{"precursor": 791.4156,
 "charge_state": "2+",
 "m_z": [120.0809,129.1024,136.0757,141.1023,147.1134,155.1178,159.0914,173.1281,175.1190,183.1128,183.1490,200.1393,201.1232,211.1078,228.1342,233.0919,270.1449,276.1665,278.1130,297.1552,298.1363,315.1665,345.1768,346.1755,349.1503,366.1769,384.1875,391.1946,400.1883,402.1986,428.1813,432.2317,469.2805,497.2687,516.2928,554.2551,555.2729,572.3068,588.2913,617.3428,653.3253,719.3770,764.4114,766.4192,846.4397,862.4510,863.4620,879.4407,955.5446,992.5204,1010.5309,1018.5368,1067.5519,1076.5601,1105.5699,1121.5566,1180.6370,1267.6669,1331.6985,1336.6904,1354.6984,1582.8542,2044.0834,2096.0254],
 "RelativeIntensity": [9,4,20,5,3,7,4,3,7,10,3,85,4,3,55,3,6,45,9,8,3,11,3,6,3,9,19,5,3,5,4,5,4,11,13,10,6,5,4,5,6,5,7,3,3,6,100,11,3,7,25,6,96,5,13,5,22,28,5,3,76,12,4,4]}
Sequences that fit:
#1 NISSLGFPLVYDTR [0.99]
Modified residues: none
Elemental formula: C72H112N18O22
Error: -2.0 ppm
Matched intensity: 80%
Bond coverage: 11 of 13
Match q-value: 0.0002
Order taken from the database: N1-I2, P8-L9
Annotation:
175.1190  y(1)+
276.1665  y(2)+
391.1946  y(3)+
554.2551  y(4)+
653.3253  y(5)+
863.4620  y(7)+
432.2317  y(7)++
1010.5309  y(8)+
1067.5519  y(9)+
1180.6370  y(10)+
1267.6669  y(11)+
1354.6984  y(12)+
228.1342  b(2)+
315.1665  b(3)+
402.1986  b(4)+
572.3068  b(6)+
719.3770  b(7)+
846.4397  y(7)-NH3+
992.5204  y(8)-H2O+
1336.6904  y(12)-H2O+
211.1078  b(2)-NH3+
297.1552  b(3)-H2O+
298.1363  b(3)-NH3+
384.1875  b(4)-H2O+
497.2687  b(5)-H2O+
555.2729  b(6)-NH3+
200.1393  a(2)+
173.1281  int IS-CO
183.1128  int IS-H2O
201.1232  int IS
345.1768  int SSLG
120.0809  imm F
136.0757  imm Y

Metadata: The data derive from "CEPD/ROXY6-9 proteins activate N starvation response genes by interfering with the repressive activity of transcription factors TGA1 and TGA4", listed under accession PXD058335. The material is from Arabidopsis thaliana. Sample conditions: strain: Col-0; material: root; treatment: biotin 150 µM, 1 h; extract: streptavidin pull-down of biotinylated proteins. The proteins had been digested by trypsin. Measurements were performed with Q Exactive HF as the instrument. The software merged each recognised isotope cluster into one peak at charge 1.